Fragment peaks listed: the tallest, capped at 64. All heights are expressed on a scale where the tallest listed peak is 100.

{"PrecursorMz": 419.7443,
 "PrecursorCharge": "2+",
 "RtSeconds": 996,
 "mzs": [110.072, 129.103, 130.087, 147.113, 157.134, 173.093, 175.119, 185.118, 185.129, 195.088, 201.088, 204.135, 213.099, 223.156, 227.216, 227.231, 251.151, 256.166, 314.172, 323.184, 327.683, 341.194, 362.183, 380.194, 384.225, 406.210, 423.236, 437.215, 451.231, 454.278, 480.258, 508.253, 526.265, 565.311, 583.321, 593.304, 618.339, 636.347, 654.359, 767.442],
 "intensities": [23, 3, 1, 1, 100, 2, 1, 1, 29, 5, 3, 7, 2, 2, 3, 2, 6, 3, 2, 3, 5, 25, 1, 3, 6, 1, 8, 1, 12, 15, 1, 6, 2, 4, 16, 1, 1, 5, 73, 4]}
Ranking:
#1 ALAELHGK	0.99
Modifications: none | Chemical formula: C37H63N11O11 | Calculated mass: 837.4709 Da | Explained intensity: 93% | Cleavages seen: 7 of 7 | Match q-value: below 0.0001 | Neutral mass: 837.474 Da
Annotation: immonium H 110.072, y1-H2O 129.103, y1-NH3 130.087, y1 147.113, a2 157.134, internal AE-CO 173.093, b2 185.129, internal HG 195.088, internal AE 201.088, y2 204.135, internal LH-CO 223.156, internal LH 251.151, b3 256.166, internal LAE 314.172, y3-H2O 323.184, y6²⁺ 327.683, y3 341.194, internal ELH-H2O 362.183, internal ELH 380.194, y7²⁺ 384.225, internal ELHG 437.215, internal AELH 451.231, y4 454.278, y5-H2O 565.311, y5 583.321, y6-H2O 636.347, y6 654.359, y7 767.442

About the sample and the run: The sample derives from Danio rerio. The protease used was trypsin. Fragmented using HCD.